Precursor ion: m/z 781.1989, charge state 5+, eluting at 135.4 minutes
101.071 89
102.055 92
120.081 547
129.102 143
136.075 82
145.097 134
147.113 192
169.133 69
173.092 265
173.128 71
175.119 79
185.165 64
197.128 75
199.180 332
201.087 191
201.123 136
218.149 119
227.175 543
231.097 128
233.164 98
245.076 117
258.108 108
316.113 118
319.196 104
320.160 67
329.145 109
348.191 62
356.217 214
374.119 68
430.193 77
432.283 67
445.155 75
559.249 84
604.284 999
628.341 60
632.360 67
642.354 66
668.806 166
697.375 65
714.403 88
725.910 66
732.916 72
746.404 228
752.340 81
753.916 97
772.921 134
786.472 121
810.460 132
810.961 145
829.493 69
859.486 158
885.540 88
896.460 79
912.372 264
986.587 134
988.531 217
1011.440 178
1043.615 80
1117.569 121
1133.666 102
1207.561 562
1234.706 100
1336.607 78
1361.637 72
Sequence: TAFPSVQINTEEHVDAADQEVILWDHKIPEDILK selected as M+1
Probability correct: 90%
Modified residues: none; Bonds covered: 8 of 33; Source protein: Golgi-resident adenosine 3',5'-bisphosphate 3'-phosphatase (BPNT2, Q9NX62); Location: 123-156; Species: Homo sapiens; Neutral mass: 3900.958 Da (M+1 peak); Stretches of unproven order: T1-A2, P4-V21, W24-H26, K27-I28, P29-L33
Peak annotations:
147.113,y(1)+
714.403,y(6)+
319.196,y(8)+++
697.375,y(11)++
753.916,y(12)++
810.460,y(13)++
173.092,b(2)+
320.160,b(3)+
129.102,y(1)-H2O+
145.097,a(2)+
101.071,Imm-Q
102.055,Imm-E
120.081,Imm-F
810.961,y(13)++ isotope

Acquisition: The sample under study is from Homo sapiens. Sample conditions: method: strong cation exchange fractionation; extract: strong cation exchange peptide fraction; fraction: SCX fraction X. The digestion used trypsin. Fragmentation was done with HCD.